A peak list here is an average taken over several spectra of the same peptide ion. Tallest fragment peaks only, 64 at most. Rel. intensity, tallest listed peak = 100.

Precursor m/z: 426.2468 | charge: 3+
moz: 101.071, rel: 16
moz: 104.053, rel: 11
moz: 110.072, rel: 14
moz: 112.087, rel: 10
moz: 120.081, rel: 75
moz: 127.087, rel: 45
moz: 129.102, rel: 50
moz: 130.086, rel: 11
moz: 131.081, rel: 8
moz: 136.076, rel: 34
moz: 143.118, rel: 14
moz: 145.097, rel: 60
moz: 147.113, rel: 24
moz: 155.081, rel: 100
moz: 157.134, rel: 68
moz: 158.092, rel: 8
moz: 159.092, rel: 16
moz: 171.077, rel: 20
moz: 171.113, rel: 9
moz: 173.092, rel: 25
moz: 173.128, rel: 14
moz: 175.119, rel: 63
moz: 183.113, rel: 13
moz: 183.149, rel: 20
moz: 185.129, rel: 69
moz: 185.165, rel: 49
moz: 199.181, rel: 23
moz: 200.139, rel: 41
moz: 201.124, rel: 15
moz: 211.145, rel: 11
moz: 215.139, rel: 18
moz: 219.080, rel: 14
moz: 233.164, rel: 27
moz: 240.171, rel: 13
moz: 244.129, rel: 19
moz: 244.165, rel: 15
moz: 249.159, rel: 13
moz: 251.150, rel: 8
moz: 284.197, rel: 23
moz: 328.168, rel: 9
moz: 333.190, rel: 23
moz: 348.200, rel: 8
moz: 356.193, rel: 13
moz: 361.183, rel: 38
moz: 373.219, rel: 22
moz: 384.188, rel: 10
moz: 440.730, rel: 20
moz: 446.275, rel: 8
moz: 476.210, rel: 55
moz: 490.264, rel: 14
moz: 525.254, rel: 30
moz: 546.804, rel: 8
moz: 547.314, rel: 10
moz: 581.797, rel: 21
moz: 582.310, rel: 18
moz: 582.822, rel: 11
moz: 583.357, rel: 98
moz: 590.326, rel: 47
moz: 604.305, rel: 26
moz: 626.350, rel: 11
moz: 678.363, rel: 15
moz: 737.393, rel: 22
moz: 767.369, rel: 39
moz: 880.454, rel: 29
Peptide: IALVLYKDGER (confidence 0.99)
PTMs: none
Elemental formula: C58H97N15O17
Monoisotopic mass: 1275.7187 Da
Intensity explained: 31%
Bonds covered: 8 of 10
From protein: Large ribosomal subunit protein uL2 (rplB, P60422)
Organism: Escherichia coli
Stretches of unproven order: I1-A2, G9-E10
Marked peaks: 185.129: b2 | 157.134: a2 | 175.119: y1 | 476.210: y4 | 767.369: y6 | 361.183: y3 | 136.076: imm(Y) | 880.454: y7 | 604.305: y5 | 284.197: internal ALV | 440.730: y7(2+) | 490.264: y8(2+) | 112.087: imm(R-NH3) | 547.314: y9(2+) isotope | 384.188: y6(2+) | 158.092: y1-NH3 | 546.804: y9(2+)

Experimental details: The biological source of the sample is Escherichia coli. For these spectra the fragmentation method was HCD.